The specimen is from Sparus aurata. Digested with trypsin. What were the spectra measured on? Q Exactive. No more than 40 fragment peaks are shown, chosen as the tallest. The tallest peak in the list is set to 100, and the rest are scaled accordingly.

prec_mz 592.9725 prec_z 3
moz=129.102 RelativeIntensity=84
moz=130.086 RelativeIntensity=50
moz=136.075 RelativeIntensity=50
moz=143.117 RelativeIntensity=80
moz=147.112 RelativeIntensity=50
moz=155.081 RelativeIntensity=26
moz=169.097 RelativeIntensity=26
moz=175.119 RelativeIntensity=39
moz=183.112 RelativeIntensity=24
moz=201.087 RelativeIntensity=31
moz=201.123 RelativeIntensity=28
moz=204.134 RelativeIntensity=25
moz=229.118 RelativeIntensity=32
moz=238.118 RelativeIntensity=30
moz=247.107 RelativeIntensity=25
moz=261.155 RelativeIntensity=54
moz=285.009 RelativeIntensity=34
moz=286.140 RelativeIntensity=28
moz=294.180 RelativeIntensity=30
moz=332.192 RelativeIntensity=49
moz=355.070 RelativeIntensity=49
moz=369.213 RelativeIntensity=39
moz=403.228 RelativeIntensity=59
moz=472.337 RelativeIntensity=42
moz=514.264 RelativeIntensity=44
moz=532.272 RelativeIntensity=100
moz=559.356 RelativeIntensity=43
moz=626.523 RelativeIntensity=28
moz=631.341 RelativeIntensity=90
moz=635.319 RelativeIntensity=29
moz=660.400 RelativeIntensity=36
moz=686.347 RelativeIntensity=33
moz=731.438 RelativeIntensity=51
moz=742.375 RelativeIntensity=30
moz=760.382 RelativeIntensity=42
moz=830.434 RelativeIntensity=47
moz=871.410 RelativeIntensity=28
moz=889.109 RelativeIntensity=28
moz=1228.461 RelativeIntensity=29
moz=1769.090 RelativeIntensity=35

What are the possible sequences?
  LPGTIYTAAEEVEAAGGK - confident

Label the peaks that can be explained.
147.112,y1
204.134,y2
261.155,y3
332.192,y4
403.228,y5
532.272,y6
631.341,y7
760.382,y8
369.213,b4
129.102,y1-H2O
130.086,y1-NH3
514.264,y6-H2O
742.375,y8-H2O
871.410,y9-H2O
155.081,internal-PG
201.087,internal-AE
201.123,internal-EV-CO
229.118,internal-EV
136.075,immonium Y

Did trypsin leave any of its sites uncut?
None were missed.